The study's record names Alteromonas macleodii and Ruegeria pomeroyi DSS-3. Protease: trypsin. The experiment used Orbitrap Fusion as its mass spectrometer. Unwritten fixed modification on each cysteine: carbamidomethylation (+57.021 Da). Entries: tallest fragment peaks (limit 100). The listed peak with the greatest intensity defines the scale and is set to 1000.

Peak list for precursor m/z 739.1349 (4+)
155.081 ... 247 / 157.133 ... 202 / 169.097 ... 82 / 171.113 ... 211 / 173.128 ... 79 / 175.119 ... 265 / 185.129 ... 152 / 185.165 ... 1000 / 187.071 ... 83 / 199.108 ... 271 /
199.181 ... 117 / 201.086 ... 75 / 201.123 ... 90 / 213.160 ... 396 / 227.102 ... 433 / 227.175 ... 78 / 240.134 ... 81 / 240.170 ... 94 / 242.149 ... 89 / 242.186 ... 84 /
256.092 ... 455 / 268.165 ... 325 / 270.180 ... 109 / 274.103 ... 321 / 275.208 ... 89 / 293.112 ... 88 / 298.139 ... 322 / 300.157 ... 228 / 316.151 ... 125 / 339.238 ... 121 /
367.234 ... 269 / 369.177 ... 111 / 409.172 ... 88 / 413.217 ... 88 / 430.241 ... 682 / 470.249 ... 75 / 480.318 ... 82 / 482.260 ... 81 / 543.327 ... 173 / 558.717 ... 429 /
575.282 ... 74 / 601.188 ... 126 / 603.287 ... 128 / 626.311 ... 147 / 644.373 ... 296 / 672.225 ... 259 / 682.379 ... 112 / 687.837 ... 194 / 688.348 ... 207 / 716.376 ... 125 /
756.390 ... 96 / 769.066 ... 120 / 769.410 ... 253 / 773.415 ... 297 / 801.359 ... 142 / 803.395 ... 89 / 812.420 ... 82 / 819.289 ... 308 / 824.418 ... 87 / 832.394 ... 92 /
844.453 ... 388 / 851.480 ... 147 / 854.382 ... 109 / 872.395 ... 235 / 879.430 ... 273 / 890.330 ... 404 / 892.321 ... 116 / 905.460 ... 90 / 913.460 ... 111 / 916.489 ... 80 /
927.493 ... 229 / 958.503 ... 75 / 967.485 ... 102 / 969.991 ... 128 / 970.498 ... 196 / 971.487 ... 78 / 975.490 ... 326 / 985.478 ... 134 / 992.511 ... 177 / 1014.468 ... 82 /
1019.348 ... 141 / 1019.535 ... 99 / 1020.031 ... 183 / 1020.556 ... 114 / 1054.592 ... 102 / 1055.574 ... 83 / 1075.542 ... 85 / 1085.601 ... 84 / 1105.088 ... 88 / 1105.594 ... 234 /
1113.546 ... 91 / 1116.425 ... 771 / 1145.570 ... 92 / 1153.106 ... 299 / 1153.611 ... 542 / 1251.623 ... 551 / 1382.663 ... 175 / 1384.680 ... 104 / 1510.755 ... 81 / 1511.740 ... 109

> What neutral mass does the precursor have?
M = (m/z − 1.00728) × 4 = 2952.510 Da.

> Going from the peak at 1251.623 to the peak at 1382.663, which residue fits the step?
It works out to 131.040, which fits methionine (M) (residue mass 131.040).

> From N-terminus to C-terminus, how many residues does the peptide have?
Residues: 27.

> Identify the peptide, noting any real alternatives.
VLGSEYPGIVISDIKMPGMDGMQFLKK
Certainty: 99%
Close rivals: -

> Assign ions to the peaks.
185.17 = a2, 1251.62 = y11, 1153.61 = y21++ 13C, 213.16 = b2, 1153.11 = y21++, 970.50 = y17++ 13C, 1020.03 = y18++ 13C, 1382.66 = y12, 626.31 = y11++, 851.48 = y7, 969.99 = y17++, 769.07 = y21+++, 913.46 = y16++, 270.18 = b3, 1019.54 = y18++, 275.21 = y2, 803.40 = b8, 242.19 = a3, 812.42 = y14++, 1510.76 = y13, 916.49 = b9

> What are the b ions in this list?
b2, b3, b8 and b9.

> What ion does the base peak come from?
The ion a2 accounts for m/z 185.165: the first 2 residues (VL), charge 1+, minus CO.

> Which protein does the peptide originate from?
C4-dicarboxylate transport transcriptional regulatory protein DctD (dctD-1, Q5LS76, Ruegeria pomeroyi), residues 43 to 69.